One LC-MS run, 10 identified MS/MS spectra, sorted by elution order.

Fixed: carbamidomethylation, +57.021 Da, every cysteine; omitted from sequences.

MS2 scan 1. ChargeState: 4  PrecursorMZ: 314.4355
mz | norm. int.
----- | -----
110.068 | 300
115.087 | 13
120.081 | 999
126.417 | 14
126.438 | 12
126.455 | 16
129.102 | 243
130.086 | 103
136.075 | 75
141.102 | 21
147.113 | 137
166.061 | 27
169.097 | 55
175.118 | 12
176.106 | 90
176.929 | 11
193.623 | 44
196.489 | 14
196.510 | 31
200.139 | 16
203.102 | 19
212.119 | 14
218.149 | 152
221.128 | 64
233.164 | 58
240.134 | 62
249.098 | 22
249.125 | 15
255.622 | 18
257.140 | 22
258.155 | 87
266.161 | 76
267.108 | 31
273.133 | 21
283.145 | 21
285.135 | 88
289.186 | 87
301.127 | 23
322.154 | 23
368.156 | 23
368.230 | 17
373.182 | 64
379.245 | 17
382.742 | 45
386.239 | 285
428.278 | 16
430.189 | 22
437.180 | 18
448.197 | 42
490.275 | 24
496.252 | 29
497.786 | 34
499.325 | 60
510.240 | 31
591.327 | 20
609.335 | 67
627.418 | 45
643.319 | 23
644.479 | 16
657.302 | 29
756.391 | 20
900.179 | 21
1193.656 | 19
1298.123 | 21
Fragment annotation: 147.113 = y1 | 218.149 = y2 | 289.186 = y3 | 386.239 = y4 | 193.623 = y4++ | 499.325 = y5 | 627.418 = y6 | 382.742 = y7++ | 497.786 = y9++ | 129.102 = y1-H2O | 130.086 = y1-NH3 | 200.139 = y2-H2O | 368.230 = y4-H2O | 233.164 = a2 | 141.102 = int. PA-CO | 169.097 = int. PA | 221.128 = int. FT-CO | 240.134 = int. PAA | 249.098 = int. EH-H2O | 249.125 = int. FT | 266.161 = int. HK | 267.108 = int. EH | 368.156 = int. TEH | 379.245 = int. HKI | 496.252 = int. TEHK | 120.081 = F immonium
Suggested sequence: LFTEHKIPAAK
Est. probability: 99%
Calculated mass: 1253.7132 Da
Cleavages seen: 8 of 10

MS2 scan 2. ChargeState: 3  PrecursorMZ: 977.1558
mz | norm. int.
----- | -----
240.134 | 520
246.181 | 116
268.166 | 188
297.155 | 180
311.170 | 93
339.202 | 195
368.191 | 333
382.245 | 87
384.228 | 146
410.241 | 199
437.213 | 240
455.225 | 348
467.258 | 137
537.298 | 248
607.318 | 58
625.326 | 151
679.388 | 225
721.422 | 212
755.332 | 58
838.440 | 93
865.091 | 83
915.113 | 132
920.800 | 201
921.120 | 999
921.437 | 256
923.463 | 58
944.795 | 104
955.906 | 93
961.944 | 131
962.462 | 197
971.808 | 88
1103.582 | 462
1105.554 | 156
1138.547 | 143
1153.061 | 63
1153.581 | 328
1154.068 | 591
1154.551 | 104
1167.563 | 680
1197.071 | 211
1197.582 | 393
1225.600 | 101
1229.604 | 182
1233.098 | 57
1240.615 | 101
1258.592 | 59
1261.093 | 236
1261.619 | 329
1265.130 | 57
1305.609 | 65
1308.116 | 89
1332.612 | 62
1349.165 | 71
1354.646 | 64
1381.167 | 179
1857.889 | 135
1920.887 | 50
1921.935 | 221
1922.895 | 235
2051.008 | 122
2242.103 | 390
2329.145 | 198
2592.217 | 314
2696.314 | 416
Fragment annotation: 246.181 = y2 | 537.298 = y5 | 721.422 = y7 | 1167.563 = y11 | 1921.935 = y17 | 1153.061 = y21++ | 268.166 = b3 | 339.202 = b4 | 410.241 = b5 | 467.258 = b6 | 625.326 = b8 | 1197.071 = b24++ | 1225.600 = b25++ | 607.318 = b8-H2O | 2329.145 = b24-CH4SO | 382.245 = a5 | 240.134 = int. APA | 297.155 = int. PAAG | 311.170 = int. APAA | 368.191 = int. PAAGA | 455.225 = int. PAAGAS | 1197.582 = b24++ M+1
Suggested sequence: VAPAAGASPSAKPQYTQHPM[Oxidation]SDAIGSFVK
Est. probability: 90%
Calculated mass: 2928.4440 Da
Cleavages seen: 11 of 28

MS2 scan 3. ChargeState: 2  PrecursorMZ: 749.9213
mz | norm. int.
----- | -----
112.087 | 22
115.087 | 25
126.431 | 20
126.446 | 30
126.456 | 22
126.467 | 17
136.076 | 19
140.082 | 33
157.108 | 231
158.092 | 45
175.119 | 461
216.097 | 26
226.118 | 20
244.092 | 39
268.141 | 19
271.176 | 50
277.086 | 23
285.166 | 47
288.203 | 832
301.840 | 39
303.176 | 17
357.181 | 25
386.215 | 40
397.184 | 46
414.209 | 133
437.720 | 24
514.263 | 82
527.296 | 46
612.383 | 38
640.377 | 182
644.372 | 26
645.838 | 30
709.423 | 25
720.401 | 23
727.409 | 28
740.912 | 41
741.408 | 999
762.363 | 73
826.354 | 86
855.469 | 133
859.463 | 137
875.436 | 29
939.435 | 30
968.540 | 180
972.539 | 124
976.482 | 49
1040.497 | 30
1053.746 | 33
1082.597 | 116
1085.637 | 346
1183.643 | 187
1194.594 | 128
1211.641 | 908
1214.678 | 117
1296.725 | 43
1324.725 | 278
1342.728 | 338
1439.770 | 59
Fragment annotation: 175.119 = y1 | 288.203 = y2 | 644.372 = y5 | 859.463 = y7 | 972.539 = y8 | 1085.637 = y9 | 1214.678 = y10 | 1342.728 = y11 | 285.166 = b2 | 414.209 = b3 | 527.296 = b4 | 640.377 = b5 | 727.409 = b6 | 855.469 = b7 | 968.540 = b8 | 1082.597 = b9 | 1211.641 = b10 | 1324.725 = b11 | 157.108 = y1-H2O | 158.092 = y1-NH3 | 271.176 = y2-NH3 | 514.263 = y4-NH3 | 268.141 = b2-NH3 | 397.184 = b3-NH3 | 1194.594 = b10-NH3 | 386.215 = a3 | 612.383 = a5 | 1183.643 = a10 | 1296.725 = a11 | 740.912 = precursor-H2O++ | 741.408 = precursor-NH3++ | 216.097 = int. SQ | 244.092 = int. NE | 112.087 = R-NH3 immonium
Suggested sequence: RQELISQLNEIR
Est. probability: 99%
Calculated mass: 1497.8263 Da
Cleavages seen: 11 of 11

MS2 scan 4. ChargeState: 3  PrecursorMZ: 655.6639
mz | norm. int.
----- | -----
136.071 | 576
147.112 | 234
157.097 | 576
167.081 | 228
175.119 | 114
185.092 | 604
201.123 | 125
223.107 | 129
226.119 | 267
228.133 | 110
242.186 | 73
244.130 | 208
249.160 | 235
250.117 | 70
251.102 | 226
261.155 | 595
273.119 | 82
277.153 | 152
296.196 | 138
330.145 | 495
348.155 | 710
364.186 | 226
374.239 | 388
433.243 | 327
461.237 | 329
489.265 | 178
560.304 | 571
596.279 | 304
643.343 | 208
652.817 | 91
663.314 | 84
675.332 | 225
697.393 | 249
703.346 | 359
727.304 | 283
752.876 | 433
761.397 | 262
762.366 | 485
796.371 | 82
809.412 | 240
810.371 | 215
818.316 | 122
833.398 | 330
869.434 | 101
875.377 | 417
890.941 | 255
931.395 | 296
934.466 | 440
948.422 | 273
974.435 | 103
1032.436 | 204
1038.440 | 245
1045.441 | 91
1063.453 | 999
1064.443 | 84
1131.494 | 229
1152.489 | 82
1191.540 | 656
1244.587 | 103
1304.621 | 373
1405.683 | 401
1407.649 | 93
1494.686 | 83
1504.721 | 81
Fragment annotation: 147.112 = y1 | 261.155 = y2 | 374.239 = y3 | 489.265 = y4 | 675.332 = y6 | 762.366 = y7 | 833.398 = y8 | 948.422 = y9 | 1063.453 = y10 | 1191.540 = y11 | 596.279 = y11++ | 1304.621 = y12 | 652.817 = y12++ | 752.876 = y14++ | 809.412 = y15++ | 890.941 = y16++ | 934.466 = y17++ | 185.092 = b2 | 348.155 = b3 | 461.237 = b4 | 560.304 = b5 | 1405.683 = b13 | 703.346 = b13++ | 796.371 = b15++ | 244.130 = y2-NH3 | 931.395 = y9-NH3 | 1045.441 = y10-H2O | 167.081 = b2-H2O | 330.145 = b3-H2O | 643.343 = b6-H2O | 157.097 = a2 | 433.243 = a4 | 201.123 = int. VT | 223.107 = int. SY-CO | 228.133 = int. IN | 242.186 = int. LK | 249.160 = int. YI-CO | 251.102 = int. SY | 277.153 = int. YI | 364.186 = int. SYI
Suggested sequence: PSYIVTLKDDASDADINK
Est. probability: 99%
Calculated mass: 1963.9739 Da
Cleavages seen: 17 of 17

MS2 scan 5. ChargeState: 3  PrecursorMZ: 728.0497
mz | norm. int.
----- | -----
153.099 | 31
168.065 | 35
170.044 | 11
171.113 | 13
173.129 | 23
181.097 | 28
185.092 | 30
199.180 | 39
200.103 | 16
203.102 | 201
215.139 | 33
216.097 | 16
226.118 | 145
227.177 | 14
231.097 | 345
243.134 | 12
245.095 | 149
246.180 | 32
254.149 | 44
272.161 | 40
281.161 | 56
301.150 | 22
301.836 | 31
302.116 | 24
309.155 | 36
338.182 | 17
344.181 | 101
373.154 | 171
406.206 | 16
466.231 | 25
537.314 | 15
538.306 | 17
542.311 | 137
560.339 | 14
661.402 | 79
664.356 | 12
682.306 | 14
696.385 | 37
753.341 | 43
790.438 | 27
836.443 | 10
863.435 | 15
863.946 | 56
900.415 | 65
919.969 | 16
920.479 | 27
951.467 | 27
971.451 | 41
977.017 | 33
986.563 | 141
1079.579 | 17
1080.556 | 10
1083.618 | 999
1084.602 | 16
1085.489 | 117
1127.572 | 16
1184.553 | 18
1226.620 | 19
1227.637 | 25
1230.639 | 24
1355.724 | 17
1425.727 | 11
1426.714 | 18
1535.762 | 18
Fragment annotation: 246.180 = y2 | 173.129 = y3++ | 560.339 = y5 | 836.443 = y7 | 951.467 = y8 | 1079.579 = y9 | 1226.620 = y10 | 1425.727 = y12 | 863.435 = y15++ | 919.969 = y16++ | 231.097 = b2 | 344.181 = b3 | 272.161 = y5-NH3++ | 1535.762 = y13-H2O | 203.102 = a2 | 301.150 = int. TAQ
Suggested sequence: TELITAQAQFKDFETNVVK
Est. probability: 99%
Calculated mass: 2181.1317 Da
Cleavages seen: 11 of 18

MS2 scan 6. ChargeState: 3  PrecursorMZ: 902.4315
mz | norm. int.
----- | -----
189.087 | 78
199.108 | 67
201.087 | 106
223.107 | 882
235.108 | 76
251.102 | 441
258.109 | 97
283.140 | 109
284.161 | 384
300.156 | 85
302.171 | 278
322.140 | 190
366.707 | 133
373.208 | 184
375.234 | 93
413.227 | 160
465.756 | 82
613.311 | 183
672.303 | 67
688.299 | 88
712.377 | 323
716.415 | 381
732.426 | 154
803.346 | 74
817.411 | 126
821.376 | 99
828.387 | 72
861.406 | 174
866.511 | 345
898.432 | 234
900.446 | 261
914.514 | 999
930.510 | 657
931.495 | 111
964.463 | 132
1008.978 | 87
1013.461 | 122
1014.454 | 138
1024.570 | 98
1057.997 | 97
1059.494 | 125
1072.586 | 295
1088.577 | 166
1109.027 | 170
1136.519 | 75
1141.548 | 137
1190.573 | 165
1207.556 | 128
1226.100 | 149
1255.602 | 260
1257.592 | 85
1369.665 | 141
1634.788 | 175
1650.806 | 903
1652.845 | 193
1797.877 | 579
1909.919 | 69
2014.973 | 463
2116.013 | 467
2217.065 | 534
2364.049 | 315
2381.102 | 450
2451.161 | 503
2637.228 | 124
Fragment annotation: 375.234 = y3 | 716.415 = y6 | 914.514 = y8 | 1072.586 = y10 | 189.087 = b2 | 302.171 = b3 | 373.208 = b4 | 817.411 = b8 | 284.161 = b3-H2O
Suggested sequence: TSLAPSM[Oxidation]LQDSADNGEGTPTPMLSIR
Est. probability: 85%
Next best: none of these (15%)
Calculated mass: 2704.2684 Da
Cleavages seen: 8 of 25
Further peaks fit a co-eluting peptide: SYAEGELAFSVAYTTSEFPANLNKDADVAEHTR [z=4] - 251.102 = b2 | 322.140 = b3 | 413.227 = y3 | 712.377 = y6 | 1013.461 = y9 | 1255.602 = y11

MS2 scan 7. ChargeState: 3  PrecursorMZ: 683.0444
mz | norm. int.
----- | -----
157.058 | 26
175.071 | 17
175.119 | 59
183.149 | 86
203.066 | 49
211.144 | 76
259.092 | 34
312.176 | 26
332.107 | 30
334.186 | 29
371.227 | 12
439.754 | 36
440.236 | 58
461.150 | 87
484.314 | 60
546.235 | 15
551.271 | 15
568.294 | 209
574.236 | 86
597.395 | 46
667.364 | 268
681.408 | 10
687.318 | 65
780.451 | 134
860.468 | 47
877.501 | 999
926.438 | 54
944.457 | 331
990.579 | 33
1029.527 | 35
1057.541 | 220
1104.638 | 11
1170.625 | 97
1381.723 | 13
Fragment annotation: 175.119 = y1 | 312.176 = y2 | 440.236 = y3 | 568.294 = y4 | 667.364 = y5 | 334.186 = y5++ | 780.451 = y6 | 877.501 = y7 | 990.579 = y8 | 203.066 = b2 | 332.107 = b3 | 461.150 = b4 | 574.236 = b5 | 687.318 = b6 | 944.457 = b8 | 1057.541 = b9 | 1170.625 = b10 | 551.271 = y4-NH3 | 860.468 = y7-NH3 | 926.438 = b8-H2O | 175.071 = a2 | 183.149 = int. LP-CO | 211.144 = int. LP | 259.092 = int. EE | 371.227 = int. LKE | 484.314 = int. EILK
Suggested sequence: SDEEILKEILPLVQQHR
Est. probability: 99%
Calculated mass: 2046.1110 Da
Cleavages seen: 14 of 16

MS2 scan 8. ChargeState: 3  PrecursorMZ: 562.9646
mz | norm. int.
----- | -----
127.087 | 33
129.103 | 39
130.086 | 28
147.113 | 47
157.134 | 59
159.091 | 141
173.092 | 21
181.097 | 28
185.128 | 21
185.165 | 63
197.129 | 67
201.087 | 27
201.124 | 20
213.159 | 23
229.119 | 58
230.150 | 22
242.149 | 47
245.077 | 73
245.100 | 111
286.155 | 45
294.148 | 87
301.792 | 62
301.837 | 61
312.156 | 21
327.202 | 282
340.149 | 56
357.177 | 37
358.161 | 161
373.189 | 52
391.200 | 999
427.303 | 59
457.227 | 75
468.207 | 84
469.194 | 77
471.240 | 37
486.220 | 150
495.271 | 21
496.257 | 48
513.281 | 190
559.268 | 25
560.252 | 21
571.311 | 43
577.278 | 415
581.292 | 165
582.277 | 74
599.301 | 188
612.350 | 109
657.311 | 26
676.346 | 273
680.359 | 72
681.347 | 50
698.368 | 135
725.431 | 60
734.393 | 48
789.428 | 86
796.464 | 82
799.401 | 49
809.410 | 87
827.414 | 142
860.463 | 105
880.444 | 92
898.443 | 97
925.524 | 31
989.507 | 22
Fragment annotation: 147.113 = y1 | 294.148 = y2 | 391.200 = y3 | 577.278 = y4 | 676.346 = y5 | 789.428 = y6 | 860.463 = y7 | 989.507 = y8 | 242.149 = b2 | 357.177 = b3 | 486.220 = b4 | 599.301 = b5 | 698.368 = b6 | 827.414 = b7 | 898.443 = b8 | 129.103 = y1-H2O | 130.086 = y1-NH3 | 230.150 = y2-CH4SO | 327.202 = y3-CH4SO | 373.189 = y3-H2O | 513.281 = y4-CH4SO | 559.268 = y4-H2O | 560.252 = y4-NH3 | 612.350 = y5-CH4SO | 725.431 = y6-CH4SO | 796.464 = y7-CH4SO | 340.149 = b3-NH3 | 468.207 = b4-H2O | 469.194 = b4-NH3 | 581.292 = b5-H2O | 582.277 = b5-NH3 | 680.359 = b6-H2O | 681.347 = b6-NH3 | 809.410 = b7-H2O | 880.444 = b8-H2O | 571.311 = a5 | 157.134 = int. AI-CO | 173.092 = int. EA-CO | 185.128 = int. AI | 185.165 = int. LV-CO | 201.087 = int. EA | 201.124 = int. ID-CO | 213.159 = int. LV | 229.119 = int. ID | 245.077 = int. DE | 286.155 = int. VW | 358.161 = int. IDE | 457.227 = int. DELV | 471.240 = int. IDEL | 159.091 = W immonium
Suggested sequence: QIDELVEAIVWPM[Oxidation]K
Est. probability: 99%
Calculated mass: 1685.8698 Da
Cleavages seen: 12 of 13

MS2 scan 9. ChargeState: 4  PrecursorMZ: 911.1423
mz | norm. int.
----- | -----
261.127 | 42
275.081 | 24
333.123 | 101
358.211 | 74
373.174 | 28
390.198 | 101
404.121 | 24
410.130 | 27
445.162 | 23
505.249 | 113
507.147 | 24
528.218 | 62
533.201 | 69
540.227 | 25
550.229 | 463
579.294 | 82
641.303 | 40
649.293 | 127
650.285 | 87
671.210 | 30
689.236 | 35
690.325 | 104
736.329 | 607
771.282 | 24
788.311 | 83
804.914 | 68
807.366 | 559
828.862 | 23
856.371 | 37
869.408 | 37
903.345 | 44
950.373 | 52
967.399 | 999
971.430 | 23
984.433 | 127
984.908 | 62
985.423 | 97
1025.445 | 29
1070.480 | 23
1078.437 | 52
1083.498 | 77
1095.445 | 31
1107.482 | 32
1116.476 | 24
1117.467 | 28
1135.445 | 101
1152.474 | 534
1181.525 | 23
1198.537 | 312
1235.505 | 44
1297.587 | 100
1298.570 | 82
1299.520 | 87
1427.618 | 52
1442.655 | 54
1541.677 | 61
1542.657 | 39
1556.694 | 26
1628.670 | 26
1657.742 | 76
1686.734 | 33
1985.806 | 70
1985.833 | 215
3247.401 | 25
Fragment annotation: 390.198 = y3 | 550.229 = y4 | 649.293 = y5 | 736.329 = y6 | 807.366 = y7 | 967.399 = y8 | 1095.445 = y9 | 1152.474 = y10 | 1299.520 = y11 | 828.862 = y14++ | 1427.618 = y24++ | 1541.677 = y26++ | 445.162 = b5 | 689.236 = b7 | 788.311 = b8 | 903.345 = b9 | 1985.833 = b18 | 373.174 = y3-NH3 | 533.201 = y4-NH3 | 950.373 = y8-NH3 | 1078.437 = y9-NH3 | 1135.445 = y10-NH3 | 1542.657 = y13-NH3 | 771.282 = b8-NH3 | 984.908 = b18-NH3++ | 261.127 = int. LM[Oxidation] | 275.081 = int. CN | 333.123 = int. M[Oxidation]GQ | 358.211 = int. PFL | 404.121 = int. CNE | 505.249 = int. PFLM[Oxidation] | 528.218 = int. DHFQ | 690.325 = int. PFLM[Oxidation]GQ
Suggested sequence: ADNGSDEVDVDDLLDHFQPFLM[Oxidation]GQCASVCNEK
Est. probability: 90%
Calculated mass: 3640.5392 Da
Cleavages seen: 15 of 31

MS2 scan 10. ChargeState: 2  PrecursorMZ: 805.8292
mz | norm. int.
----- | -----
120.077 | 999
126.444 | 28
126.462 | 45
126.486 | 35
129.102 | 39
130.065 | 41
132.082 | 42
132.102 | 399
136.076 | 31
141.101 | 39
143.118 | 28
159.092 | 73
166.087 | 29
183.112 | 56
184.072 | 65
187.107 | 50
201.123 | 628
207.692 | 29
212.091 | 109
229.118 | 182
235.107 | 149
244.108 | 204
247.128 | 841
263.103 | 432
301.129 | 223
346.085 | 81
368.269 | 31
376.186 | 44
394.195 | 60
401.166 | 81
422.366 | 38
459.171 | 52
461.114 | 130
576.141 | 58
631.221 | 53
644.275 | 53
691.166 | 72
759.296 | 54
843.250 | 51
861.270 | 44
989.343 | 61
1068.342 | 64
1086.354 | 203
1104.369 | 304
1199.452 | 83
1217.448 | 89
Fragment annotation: 132.102 = y1 | 247.128 = y2 | 394.195 = y3 | 244.108 = b2 | 301.129 = b3 | 644.275 = b6 | 759.296 = b7 | 989.343 = b9 | 1104.369 = b10 | 1217.448 = b11 | 229.118 = y2-H2O | 376.186 = y3-H2O | 1086.354 = b10-H2O | 1199.452 = b11-H2O | 235.107 = int. FD-CO | 263.103 = int. FD | 346.085 = int. DDD | 401.166 = int. GLDD | 459.171 = int. LDDD | 461.114 = int. DDDD | 159.092 = W immonium
Suggested sequence: GWGLDDDDDDLFDI
Est. probability: 99%
Calculated mass: 1609.6420 Da
Cleavages seen: 9 of 13

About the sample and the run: Sample species: Sordaria macrospora. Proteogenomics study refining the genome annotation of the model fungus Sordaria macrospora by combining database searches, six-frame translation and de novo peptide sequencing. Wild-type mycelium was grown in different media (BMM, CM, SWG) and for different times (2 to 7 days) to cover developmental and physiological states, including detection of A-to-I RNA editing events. Sample details: strain: R19027 (wild type); genotype: wild type; genome: PRJNA391581; material: mycelium; time: 7 days; medium: BMM liquid medium; method: trypsin digestion, pH 8. Proteolysis: trypsin.